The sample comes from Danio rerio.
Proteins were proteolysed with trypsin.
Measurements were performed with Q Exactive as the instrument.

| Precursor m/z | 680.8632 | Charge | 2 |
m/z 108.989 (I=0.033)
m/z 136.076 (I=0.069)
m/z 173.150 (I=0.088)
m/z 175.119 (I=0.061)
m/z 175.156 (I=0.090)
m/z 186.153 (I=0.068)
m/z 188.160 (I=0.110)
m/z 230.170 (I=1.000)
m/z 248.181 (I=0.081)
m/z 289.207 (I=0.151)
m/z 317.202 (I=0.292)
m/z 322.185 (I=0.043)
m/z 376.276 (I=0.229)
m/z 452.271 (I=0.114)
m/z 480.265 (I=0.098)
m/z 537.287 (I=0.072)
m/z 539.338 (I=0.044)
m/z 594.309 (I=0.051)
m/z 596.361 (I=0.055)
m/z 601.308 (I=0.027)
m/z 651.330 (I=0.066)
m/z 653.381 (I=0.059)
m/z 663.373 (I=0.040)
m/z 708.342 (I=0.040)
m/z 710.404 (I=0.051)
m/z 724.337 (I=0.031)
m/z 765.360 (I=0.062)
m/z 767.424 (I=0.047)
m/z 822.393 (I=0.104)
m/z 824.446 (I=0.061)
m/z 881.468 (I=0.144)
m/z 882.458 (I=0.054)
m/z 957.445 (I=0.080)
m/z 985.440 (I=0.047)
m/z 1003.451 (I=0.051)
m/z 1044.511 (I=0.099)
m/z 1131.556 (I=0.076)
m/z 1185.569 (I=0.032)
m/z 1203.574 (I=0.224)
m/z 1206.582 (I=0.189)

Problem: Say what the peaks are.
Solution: 136.076 is Imm-Y | 230.170 is intact tag | 289.207 is a1 | 317.202 is b1 | 376.276 is y1 | 452.271 is a2 | 480.265 is b2 | 537.287 is b3 | 539.338 is y2 | 594.309 is b4 | 596.361 is y3 | 651.330 is b5 | 653.381 is y4 | 710.404 is y5 | 767.424 is y6 | 822.393 is b8 | 824.446 is y7 | 881.468 is y8

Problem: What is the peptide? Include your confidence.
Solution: [TMT6plex]-SYGGGGGGYK[TMT6plex] (0.99)

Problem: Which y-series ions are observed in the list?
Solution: y1, y2, y3, y4, y5, y6, y7 and y8.

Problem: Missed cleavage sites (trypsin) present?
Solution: The peptide contains none.

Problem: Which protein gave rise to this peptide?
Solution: Cold-inducible RNA-binding protein A (cirbpa, Q566W6), residues 136 to 145.